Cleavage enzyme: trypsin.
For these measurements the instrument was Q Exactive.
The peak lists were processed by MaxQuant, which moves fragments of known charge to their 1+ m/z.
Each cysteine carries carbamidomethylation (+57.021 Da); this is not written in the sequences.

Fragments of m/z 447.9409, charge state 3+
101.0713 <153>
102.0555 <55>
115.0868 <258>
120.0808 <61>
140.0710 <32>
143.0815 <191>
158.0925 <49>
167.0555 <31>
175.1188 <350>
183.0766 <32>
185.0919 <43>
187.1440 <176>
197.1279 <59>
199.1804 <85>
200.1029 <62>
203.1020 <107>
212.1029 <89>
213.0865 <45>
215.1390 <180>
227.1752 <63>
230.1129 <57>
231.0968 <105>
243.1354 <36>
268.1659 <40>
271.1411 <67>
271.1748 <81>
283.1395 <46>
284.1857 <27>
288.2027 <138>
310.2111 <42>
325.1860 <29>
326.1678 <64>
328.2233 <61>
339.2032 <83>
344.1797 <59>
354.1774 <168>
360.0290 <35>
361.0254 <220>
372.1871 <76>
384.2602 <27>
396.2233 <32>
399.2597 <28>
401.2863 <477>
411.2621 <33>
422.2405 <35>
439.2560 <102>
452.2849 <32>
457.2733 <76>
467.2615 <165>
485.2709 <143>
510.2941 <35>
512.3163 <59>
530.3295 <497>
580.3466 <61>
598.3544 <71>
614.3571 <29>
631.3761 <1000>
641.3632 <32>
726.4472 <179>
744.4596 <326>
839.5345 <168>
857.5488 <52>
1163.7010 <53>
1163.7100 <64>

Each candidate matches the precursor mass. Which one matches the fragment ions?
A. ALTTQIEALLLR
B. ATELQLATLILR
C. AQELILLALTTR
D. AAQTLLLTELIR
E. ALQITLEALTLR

Option D.

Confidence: 99%
Ion assignments: y(1) at 175.1188; y(2) at 288.2027; y(3) at 401.2863; y(4) at 530.3295; y(5) at 631.3761; y(6) at 744.4596; y(7) at 857.5488; b(2) at 143.0815; b(3) at 271.1411; b(4) at 372.1871; b(5) at 485.2709; b(6) at 598.3544; y(1)-NH3 at 158.0925; y(2)-NH3 at 271.1748; y(3)-NH3 at 384.2602; y(4)-H2O at 512.3163; y(6)-H2O at 726.4472; y(7)-H2O at 839.5345; b(4)-H2O at 354.1774; b(5)-H2O at 467.2615; b(6)-H2O at 580.3466; a(2) at 115.0868; a(5) at 457.2733; int TL-CO at 187.1440; int TL-H2O at 197.1279; int LL-CO at 199.1804; int AQ at 200.1029; int TE-CO at 203.1020; int QT-H2O at 212.1029; int TE-H2O at 213.0865; int TL at 215.1390; int LL at 227.1752; int QT at 230.1129; int TE at 231.0968; int EL at 243.1354; int TLL-H2O at 310.2111; int LTE-H2O at 326.1678; int TLL at 328.2233; int LTE at 344.1797; imm(Q) at 101.0713; imm(E) at 102.0555